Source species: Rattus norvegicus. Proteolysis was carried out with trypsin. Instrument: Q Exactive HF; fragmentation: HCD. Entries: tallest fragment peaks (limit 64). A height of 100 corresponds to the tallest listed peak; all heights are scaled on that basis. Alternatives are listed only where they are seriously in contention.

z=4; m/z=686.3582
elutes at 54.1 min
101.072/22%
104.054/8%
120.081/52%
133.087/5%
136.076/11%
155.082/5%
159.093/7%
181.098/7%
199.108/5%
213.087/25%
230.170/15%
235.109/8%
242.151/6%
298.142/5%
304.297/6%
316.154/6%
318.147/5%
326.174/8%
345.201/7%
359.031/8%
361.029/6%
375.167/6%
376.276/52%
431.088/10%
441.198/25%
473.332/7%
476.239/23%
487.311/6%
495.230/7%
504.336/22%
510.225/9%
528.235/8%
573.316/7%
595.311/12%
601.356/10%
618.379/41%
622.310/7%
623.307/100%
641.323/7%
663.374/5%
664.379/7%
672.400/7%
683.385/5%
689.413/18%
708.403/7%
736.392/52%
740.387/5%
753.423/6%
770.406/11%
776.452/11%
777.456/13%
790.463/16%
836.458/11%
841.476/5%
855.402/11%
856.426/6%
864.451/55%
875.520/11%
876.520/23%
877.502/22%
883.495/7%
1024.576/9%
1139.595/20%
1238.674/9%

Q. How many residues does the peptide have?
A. It contains 20 residues.

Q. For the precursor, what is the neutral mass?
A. 2741.404 Da, the result of (m/z minus 1.00728) times 4.

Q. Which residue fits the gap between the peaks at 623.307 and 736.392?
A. The separation is 113.085, consistent with leucine or isoleucine (L/I) at residue mass 113.084.

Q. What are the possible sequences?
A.
- (tmt)-DMFLQPDLDSLVDFSTANQK(tmt) | 99%

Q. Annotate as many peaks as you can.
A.
| m/z | ion |
|---|---|
| 376.276 | y1 |
| 504.336 | y2 |
| 618.379 | y3 |
| 689.413 | y4 |
| 790.463 | y5 |
| 877.502 | y6 |
| 1024.576 | y7 |
| 1139.595 | y8 |
| 1238.674 | y9 |
| 345.201 | b1 |
| 476.239 | b2 |
| 623.307 | b3 |
| 736.392 | b4 |
| 864.451 | b5 |
| 487.311 | y2-NH3 |
| 601.356 | y3-NH3 |
| 595.311 | a3 |
| 708.403 | a4 |
| 836.458 | a5 |
| 213.087 | int(PD) |
| 235.109 | int(FS) |
| 242.151 | int(LQ) |
| 298.142 | int(LDS-H2O) |
| 316.154 | int(LDS) |
| 326.174 | int(PDL) |
| 441.198 | int(PDLD) |
| 528.235 | int(PDLDS) |
| 101.072 | imm Q |
| 104.054 | imm M |
| 120.081 | imm F |
| 230.170 | cleaved tag |

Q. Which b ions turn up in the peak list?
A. b1, b2, b3, b4 and b5.

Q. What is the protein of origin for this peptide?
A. Myb-binding protein 1A (Mybbp1a, O35821), residues 410 to 429.

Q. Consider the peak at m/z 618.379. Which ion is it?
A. At m/z 618.379: y3, corresponding to the last 3 residues (NQK), charge 1+.